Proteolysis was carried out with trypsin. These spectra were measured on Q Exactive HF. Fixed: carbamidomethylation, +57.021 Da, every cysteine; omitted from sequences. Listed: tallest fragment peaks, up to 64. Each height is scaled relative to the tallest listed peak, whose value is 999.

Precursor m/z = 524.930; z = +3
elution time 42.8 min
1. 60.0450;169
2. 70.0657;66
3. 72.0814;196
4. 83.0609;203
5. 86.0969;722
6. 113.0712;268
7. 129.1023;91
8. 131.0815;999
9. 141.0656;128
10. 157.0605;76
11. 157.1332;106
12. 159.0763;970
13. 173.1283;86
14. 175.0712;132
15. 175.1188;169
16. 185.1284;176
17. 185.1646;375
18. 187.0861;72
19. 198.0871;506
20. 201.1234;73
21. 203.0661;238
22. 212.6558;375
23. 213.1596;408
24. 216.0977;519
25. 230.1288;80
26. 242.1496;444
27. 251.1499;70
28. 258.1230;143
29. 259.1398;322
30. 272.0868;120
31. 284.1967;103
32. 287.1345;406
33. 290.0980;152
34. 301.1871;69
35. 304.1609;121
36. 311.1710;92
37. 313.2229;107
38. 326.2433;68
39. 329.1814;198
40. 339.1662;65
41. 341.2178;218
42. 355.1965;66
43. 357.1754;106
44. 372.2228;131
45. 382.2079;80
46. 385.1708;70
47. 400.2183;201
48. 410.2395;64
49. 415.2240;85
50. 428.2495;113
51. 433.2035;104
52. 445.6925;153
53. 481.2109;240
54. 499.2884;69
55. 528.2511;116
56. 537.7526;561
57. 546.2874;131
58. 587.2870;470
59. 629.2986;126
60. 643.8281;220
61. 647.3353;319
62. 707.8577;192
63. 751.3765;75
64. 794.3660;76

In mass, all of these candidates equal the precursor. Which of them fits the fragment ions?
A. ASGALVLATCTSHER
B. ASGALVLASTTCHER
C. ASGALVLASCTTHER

Pick A, ASGALVLATCTSHER.

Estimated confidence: confident, 99%
Ion assignments: imm. S at 60.05, imm. V at 72.08, imm. L/I at 86.10, a2 at 131.08, b2-H2O at 141.07, internal AL-CO at 157.13, b2 at 159.08, y1 at 175.12, internal AL at 185.13, internal LV-CO at 185.16, b3-H2O at 198.09, internal LV at 213.16, b3 at 216.10, internal GAL at 242.15, a4 at 259.14, internal ALV at 284.20, b4 at 287.13, y2 at 304.16, internal LVL at 326.24, internal SGAL at 329.18, internal GALV at 341.22, a5 at 372.22, b5-H2O at 382.21, b5 at 400.22, y7++ at 445.69, y8++ at 481.21, b6 at 499.29, y4 at 528.25, y9++ at 537.75, y10++ at 587.29, y5 at 629.30, y11++ at 643.83, y13++ at 707.86, y14++ at 751.38